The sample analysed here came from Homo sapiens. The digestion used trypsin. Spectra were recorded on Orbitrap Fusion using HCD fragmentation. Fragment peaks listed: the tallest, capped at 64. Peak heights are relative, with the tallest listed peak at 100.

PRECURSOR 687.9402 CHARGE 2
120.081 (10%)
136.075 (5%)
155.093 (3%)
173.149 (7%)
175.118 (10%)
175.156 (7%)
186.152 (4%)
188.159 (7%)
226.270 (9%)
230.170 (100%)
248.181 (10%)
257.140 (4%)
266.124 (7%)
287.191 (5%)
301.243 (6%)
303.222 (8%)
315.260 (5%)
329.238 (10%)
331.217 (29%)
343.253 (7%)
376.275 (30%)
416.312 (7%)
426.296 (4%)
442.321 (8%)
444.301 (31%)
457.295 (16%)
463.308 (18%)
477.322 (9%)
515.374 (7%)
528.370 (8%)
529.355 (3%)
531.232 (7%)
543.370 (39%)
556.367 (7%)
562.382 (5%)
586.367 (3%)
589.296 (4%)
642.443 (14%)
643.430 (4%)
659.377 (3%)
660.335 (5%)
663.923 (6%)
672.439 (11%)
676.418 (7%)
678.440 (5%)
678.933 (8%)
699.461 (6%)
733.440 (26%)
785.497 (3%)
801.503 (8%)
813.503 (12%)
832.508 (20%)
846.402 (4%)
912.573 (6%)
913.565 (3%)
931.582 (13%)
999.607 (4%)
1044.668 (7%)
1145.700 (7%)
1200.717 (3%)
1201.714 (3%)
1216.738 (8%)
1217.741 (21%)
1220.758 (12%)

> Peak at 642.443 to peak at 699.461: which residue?
Gap 57.018: glycine (G), residue mass 57.021.

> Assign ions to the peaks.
[(376.275, "y1 +K(+229.16)"), (463.308, "y2 +S"), (562.382, "y3 +V"), (676.418, "y4 +N"), (733.440, "y5 +G"), (832.508, "y6 +V"), (931.582, "y7 +V"), (1044.668, "y8 +I"), (331.217, "b1 +(+229.16)-T"), (444.301, "b2 +I"), (543.370, "b3 +V"), (642.443, "b4 +V"), (699.461, "b5 +G"), (813.503, "b6 +N"), (912.573, "b7 +V"), (999.607, "b8 +S"), (913.565, "y7-H2O"), (426.296, "b2-H2O"), (303.222, "a1"), (416.312, "a2"), (515.374, "a3"), (678.933, "prec-H2O^2"), (230.170, "intact tag")]

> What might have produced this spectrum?
(+229.16)-TIVVGNVSK(+229.16), 99%

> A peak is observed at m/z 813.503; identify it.
At m/z 813.503 the ion is b6, which denotes the first 6 residues (TIVVGN), charge 1+.

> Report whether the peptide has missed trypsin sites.
Missed cleavages: none.